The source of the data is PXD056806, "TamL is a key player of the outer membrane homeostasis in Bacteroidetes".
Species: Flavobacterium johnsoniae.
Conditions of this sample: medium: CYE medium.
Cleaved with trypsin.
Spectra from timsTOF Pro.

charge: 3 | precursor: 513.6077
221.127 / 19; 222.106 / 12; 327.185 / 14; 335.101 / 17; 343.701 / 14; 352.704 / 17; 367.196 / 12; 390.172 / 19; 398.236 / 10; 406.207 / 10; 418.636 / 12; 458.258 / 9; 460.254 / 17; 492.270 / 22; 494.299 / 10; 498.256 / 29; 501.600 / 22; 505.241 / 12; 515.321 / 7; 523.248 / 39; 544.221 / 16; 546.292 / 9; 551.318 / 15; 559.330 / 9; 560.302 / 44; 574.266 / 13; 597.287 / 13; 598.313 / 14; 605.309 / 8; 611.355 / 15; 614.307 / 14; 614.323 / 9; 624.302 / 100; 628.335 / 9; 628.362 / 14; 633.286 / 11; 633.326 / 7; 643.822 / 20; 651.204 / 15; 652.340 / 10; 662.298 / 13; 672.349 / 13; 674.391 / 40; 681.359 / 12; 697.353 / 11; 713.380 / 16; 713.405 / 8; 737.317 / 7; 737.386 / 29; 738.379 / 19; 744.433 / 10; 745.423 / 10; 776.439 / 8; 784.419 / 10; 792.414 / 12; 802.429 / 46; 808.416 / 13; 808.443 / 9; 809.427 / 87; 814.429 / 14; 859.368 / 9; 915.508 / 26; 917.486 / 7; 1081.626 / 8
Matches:
1. SKLESSVAITTM[+15.9949]GAK: 90%
Mods: oxidation on M12
Calculated mass: 1537.8022 Da
Mass error: -0.6 ppm
Cleavages seen: 5 of 14
Protein: Outer membrane receptor proteins, mostly Fe transport (SAMN05444388_101690, A0A1M5H4G5)
Residues: 126-140
Protein's organism: Flavobacterium johnsoniae
Measured neutral mass: 1537.801 Da
Annotation:
221.127 / 19 unknown; 222.106 / 12 unknown; 327.185 / 14 unknown; 335.101 / 17 unknown; 343.701 / 14 unknown; 352.704 / 17 unknown; 367.196 / 12 unknown; 390.172 / 19 unknown; 398.236 / 10 unknown; 406.207 / 10 unknown; 418.636 / 12 unknown; 458.258 / 9 b4; 460.254 / 17 unknown; 492.270 / 22 parent-64^3; 494.299 / 10 unknown; 498.256 / 29 unknown; 501.600 / 22 unknown; 505.241 / 12 y5-18; 515.321 / 7 unknown; 523.248 / 39 y5; 544.221 / 16 unknown; 546.292 / 9 unknown; 551.318 / 15 unknown; 559.330 / 9 unknown; 560.302 / 44 y6-64; 574.266 / 13 unknown; 597.287 / 13 y12-17^2; 598.313 / 14 unknown; 605.309 / 8 unknown; 611.355 / 15 unknown; 614.307 / 14 b6-18; 614.323 / 9 unknown; 624.302 / 100 y6; 628.335 / 9 unknown; 628.362 / 14 unknown; 633.286 / 11 unknown; 633.326 / 7 unknown; 643.822 / 20 unknown; 651.204 / 15 unknown; 652.340 / 10 b13-18^2; 662.298 / 13 unknown; 672.349 / 13 unknown; 674.391 / 40 unknown; 681.359 / 12 unknown; 697.353 / 11 unknown; 713.380 / 16 b7-18; 713.405 / 8 unknown; 737.317 / 7 unknown; 737.386 / 29 y7; 738.379 / 19 unknown; 744.433 / 10 unknown; 745.423 / 10 unknown; 776.439 / 8 unknown; 784.419 / 10 b8-18; 792.414 / 12 unknown; 802.429 / 46 b8; 808.416 / 13 y8; 808.443 / 9 unknown; 809.427 / 87 unknown; 814.429 / 14 unknown; 859.368 / 9 unknown; 915.508 / 26 b9; 917.486 / 7 unknown; 1081.626 / 8 unknown